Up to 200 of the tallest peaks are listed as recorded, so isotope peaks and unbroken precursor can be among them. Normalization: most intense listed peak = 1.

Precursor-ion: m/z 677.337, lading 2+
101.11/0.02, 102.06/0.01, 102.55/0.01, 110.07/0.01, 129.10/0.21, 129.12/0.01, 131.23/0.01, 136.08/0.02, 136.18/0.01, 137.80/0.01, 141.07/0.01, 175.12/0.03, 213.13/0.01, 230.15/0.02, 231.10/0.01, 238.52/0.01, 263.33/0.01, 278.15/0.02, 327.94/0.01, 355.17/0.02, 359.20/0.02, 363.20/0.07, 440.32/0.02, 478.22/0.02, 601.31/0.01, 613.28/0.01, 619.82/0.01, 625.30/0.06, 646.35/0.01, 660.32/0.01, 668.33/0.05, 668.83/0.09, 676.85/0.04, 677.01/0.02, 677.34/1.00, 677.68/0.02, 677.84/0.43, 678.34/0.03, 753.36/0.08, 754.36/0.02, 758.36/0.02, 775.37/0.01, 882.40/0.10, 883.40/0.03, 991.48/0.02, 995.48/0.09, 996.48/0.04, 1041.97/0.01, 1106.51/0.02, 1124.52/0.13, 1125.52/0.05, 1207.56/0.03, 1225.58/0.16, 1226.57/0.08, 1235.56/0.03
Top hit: KTELEQFDTSR
Est. probability: 0.99
Formula: C57H92N16O22
Theoretical neutral mass: 1352.6572 Da
Cleavages seen: 9 of 10
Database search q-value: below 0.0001
Neutral mass: 1352.659 Da
Stretches of unproven order: T9-S10
What each peak is: y1 at 175.12; y3 at 363.20; y4 at 478.22; y5 at 625.30; y6 at 753.36; y7 at 882.40; y8 at 995.48; y9 at 1124.52; y10 at 1225.58; y10^2 at 613.28; b2 at 230.15; b3 at 359.20; b5 at 601.31; b8 at 991.48; y9-H2O at 1106.51; y10-H2O at 1207.56; b2-NH3 at 213.13; a1 at 101.11; prec-H2O^2 at 668.33; prec-NH3^2 at 668.83; prec^2 at 677.34; int. TE at 231.10; imm. E at 102.06; prec^2 iso1 at 677.84; prec^2 iso2 at 678.34; y6 iso1 at 754.36; y7 iso1 at 883.40; y8 iso1 at 996.48; y9 iso1 at 1125.52

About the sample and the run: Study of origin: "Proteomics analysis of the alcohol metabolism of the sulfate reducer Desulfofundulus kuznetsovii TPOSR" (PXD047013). organism=Desulfofundulus sp. TPOSR. Proteins were cut into peptides with trypsin. The spectra come from Orbitrap Exploris 480, and fragmentation was by HCD.